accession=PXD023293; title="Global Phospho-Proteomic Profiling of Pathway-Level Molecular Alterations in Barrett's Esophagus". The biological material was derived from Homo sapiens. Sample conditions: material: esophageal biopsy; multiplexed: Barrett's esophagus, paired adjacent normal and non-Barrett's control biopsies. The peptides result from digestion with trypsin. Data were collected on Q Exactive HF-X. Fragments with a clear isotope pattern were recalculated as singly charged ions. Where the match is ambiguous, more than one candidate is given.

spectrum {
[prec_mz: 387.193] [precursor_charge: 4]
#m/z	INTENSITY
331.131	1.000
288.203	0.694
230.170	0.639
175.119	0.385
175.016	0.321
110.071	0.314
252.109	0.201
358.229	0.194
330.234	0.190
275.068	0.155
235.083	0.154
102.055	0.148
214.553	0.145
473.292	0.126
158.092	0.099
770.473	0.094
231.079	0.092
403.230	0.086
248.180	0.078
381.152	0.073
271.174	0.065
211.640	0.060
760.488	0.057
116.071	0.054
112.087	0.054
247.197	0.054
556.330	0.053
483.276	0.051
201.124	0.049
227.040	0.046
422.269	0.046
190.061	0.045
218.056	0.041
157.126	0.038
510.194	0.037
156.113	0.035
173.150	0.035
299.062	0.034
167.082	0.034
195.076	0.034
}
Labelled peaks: 175.119 = y1 +R, 288.203 = y2 +L, 403.230 = y3 +D, 760.488 = y4 +K(tmt), 252.109 = b2 +NH, 381.152 = b3 +E, 510.194 = b4 +E, 158.092 = y1-NH3, 271.174 = y2-NH3, 235.083 = b2-NH3, 102.055 = imm E, 110.071 = imm H, 112.087 = imm R-NH3, 230.170 = intact tag
Rank 1: NHEEEM(ox)K(tmt)DLR, probability 99%
Modified residues: oxidation on M6 and a TMT 6/10/11-plex tag on K7
Elemental formula: C60[13C]4H105N18[15N]O23S
Bonds covered: 7 of 9
Source protein: Keratin, type I cytoskeletal 10 (KRT10, P13645)
Precursor neutral mass: 1544.743 Da
Order not shown by the fragments: N1-H2, E5-M6